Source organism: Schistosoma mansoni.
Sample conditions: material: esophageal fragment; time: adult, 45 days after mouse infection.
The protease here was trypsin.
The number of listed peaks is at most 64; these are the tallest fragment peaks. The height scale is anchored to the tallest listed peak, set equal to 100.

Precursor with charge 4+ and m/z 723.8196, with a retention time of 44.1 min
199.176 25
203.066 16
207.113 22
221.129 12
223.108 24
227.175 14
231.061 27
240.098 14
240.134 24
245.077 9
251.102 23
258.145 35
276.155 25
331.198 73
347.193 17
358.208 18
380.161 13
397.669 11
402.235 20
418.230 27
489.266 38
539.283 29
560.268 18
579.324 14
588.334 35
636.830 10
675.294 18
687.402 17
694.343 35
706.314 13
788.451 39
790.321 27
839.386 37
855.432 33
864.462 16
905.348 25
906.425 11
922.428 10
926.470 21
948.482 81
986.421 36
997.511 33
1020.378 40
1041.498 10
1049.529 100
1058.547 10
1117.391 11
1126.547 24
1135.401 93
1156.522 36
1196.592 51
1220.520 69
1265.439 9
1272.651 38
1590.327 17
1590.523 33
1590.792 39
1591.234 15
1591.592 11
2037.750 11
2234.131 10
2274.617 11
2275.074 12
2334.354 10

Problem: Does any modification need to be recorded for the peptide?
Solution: No, none to report.

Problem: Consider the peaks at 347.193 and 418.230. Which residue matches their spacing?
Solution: The interval measures 71.037 and matches alanine (A), residue mass 71.037.

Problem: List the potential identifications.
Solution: KQTSDDDDDDEQIDPIRPDFEAAEK (99%)

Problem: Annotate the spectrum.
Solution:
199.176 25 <n/a>
203.066 16 <n/a>
207.113 22 <n/a>
221.129 12 <n/a>
223.108 24 <n/a>
227.175 14 <n/a>
231.061 27 <n/a>
240.098 14 <n/a>
240.134 24 <b2-NH3>
245.077 9 <n/a>
251.102 23 <n/a>
258.145 35 <y2-H2O>
276.155 25 <y2>
331.198 73 <n/a>
347.193 17 <y3>
358.208 18 <b3>
380.161 13 <n/a>
397.669 11 <n/a>
402.235 20 <n/a>
418.230 27 <y4>
489.266 38 <n/a>
539.283 29 <n/a>
560.268 18 <b5>
579.324 14 <int PIRPD>
588.334 35 <n/a>
636.830 10 <y11++>
675.294 18 <b6>
687.402 17 <n/a>
694.343 35 <y6>
706.314 13 <n/a>
788.451 39 <n/a>
790.321 27 <b7>
839.386 37 <n/a>
855.432 33 <n/a>
864.462 16 <n/a>
905.348 25 <b8>
906.425 11 <y8>
922.428 10 <n/a>
926.470 21 <n/a>
948.482 81 <n/a>
986.421 36 <n/a>
997.511 33 <n/a>
1020.378 40 <b9>
1041.498 10 <n/a>
1049.529 100 <n/a>
1058.547 10 <n/a>
1117.391 11 <b10-H2O>
1126.547 24 <n/a>
1135.401 93 <b10>
1156.522 36 <n/a>
1196.592 51 <n/a>
1220.520 69 <n/a>
1265.439 9 <n/a>
1272.651 38 <y11>
1590.327 17 <n/a>
1590.523 33 <n/a>
1590.792 39 <n/a>
1591.234 15 <n/a>
1591.592 11 <n/a>
2037.750 11 <n/a>
2234.131 10 <n/a>
2274.617 11 <n/a>
2275.074 12 <n/a>
2334.354 10 <n/a>
Probably mixed in: YSFTC(+57.02)TVVSAPSK, charge 2, m/z 723.85; its peaks: 251.10 is b2, 331.20 is y3, 402.24 is y4, 489.27 is y5, 588.33 is y6, 687.40 is y7, 788.45 is y8, 948.48 is y9, 1049.53 is y10, 1196.59 is y11